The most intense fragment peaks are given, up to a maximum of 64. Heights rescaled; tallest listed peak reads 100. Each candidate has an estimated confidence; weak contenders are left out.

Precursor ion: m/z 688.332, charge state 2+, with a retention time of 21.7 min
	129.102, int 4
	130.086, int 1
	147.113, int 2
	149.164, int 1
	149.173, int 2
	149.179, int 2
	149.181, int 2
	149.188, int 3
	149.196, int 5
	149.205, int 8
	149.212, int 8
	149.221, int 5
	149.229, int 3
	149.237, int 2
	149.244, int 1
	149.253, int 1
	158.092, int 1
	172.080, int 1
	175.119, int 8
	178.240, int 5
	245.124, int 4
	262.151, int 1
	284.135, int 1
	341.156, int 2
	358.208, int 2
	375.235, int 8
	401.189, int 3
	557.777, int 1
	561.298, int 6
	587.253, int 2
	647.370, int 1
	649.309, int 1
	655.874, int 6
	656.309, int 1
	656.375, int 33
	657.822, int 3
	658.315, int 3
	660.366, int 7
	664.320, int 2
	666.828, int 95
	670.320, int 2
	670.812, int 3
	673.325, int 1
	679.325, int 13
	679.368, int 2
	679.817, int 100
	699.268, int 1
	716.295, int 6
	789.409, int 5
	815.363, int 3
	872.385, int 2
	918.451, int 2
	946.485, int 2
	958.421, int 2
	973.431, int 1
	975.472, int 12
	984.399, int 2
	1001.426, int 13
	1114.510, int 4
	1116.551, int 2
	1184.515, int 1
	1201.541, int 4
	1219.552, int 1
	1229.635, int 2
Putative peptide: [Carbamyl]-GGSRGEEVGELSR (0.70)
Neutral mass: 1374.649 Da
Fragment annotation:
679.817  p-NH3++
679.325  p-H2O++
1001.426  b10
975.472  y9
175.119  y1
375.235  y3
660.366  y6
561.298  y5
716.295  b7
789.409  y7
1114.510  b11
1201.541  b12
245.124  y2-NH3
815.363  b8
401.189  b4
587.253  b6
358.208  y3-NH3
918.451  y8
872.385  b9
984.399  b10-NH3
699.268  b7-NH3
158.092  y1-NH3
262.151  y2
973.431  a10
1184.515  b12-NH3
557.777  y10-NH3++

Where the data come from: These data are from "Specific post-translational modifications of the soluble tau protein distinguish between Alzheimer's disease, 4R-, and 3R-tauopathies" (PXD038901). Derived from Homo sapiens. Conditions of this sample: material: post mortem brain cortex. The digestion used trypsin. Fragmentation by HCD; spectra measured on Orbitrap Fusion Lumos.